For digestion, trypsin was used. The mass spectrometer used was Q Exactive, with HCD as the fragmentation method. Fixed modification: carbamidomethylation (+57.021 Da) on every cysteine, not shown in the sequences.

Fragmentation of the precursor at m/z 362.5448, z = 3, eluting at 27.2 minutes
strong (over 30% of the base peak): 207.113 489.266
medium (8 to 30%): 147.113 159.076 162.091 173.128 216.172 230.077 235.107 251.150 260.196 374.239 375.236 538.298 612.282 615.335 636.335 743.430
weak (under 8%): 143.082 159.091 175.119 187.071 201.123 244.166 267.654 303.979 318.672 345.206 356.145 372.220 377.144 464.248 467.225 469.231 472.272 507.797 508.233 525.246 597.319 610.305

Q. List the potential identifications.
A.
- AASIKPEEIK	99%

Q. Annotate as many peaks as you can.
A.
b(2) 143.082
y(1) 147.113
y(2) 260.196
y(6)++ 372.220
y(8)++ 472.272
y(9)++ 507.797
y(5)-H2O 597.319
y(5) 615.335
y(6) 743.430